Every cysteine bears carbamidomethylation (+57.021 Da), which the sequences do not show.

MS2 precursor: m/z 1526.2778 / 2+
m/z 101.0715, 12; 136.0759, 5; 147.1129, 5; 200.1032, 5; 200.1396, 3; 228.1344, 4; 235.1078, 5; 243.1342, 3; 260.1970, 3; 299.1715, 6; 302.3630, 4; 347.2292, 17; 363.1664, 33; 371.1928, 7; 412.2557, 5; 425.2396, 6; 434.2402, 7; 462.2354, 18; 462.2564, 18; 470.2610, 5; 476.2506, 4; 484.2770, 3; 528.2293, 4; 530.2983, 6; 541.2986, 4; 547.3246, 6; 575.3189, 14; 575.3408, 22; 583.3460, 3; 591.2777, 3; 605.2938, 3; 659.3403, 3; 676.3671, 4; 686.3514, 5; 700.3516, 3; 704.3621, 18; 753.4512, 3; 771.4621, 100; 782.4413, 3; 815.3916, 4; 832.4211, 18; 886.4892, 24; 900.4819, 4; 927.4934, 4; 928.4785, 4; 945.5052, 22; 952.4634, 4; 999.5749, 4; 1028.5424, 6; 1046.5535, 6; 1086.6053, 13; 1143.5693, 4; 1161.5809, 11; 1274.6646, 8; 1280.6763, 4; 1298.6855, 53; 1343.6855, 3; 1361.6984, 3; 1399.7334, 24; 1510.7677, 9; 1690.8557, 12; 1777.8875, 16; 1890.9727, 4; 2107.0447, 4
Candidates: {"YAQVLEQLTDLSYQTPDSLDPVLDSLK": 0.99}
Monoisotopic mass: 3050.5336 Da | Precursor mass error: +2.4 ppm | Matched intensity: 93% | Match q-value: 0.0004 | Observed mass: 3050.541 Da
Annotation:
imm(Q) 101.0715
imm(Y) 136.0759
y1 147.1129
internal-AQ 200.1032
internal-QV-CO 200.1396
internal-QV 228.1344
b2 235.1078
internal-LE 243.1342
y2 260.1970
internal-AQV 299.1715
y3 347.2292
b3 363.1664
internal-LEQ 371.1928
internal-AQVL 412.2557
internal-LDPV 425.2396
a4 434.2402
b4 462.2354
y4 462.2564
internal-QVLE 470.2610
internal-LEQL 484.2770
internal-PDSLD 528.2293
a5 547.3246
b5 575.3189
y5 575.3408
a6 676.3671
b6-H2O 686.3514
b6 704.3621
y7-H2O 753.4512
y7 771.4621
b7-NH3 815.3916
b7 832.4211
y8 886.4892
b8-H2O 927.4934
b8-NH3 928.4785
b8 945.5052
y9 999.5749
b9-H2O 1028.5424
b9 1046.5535
y10 1086.6053
b10-H2O 1143.5693
b10 1161.5809
b11 1274.6646
y12-H2O 1280.6763
y12 1298.6855
b12-H2O 1343.6855
b12 1361.6984
y13 1399.7334
y14-NH3 1510.7677
y15 1690.8557
y16 1777.8875
y17 1890.9727
y19 2107.0447

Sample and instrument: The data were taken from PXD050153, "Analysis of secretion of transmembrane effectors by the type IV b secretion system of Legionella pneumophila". The specimen is from Legionella pneumophila. Proteolysis was carried out with trypsin. Instrument: Q Exactive; fragmentation: HCD.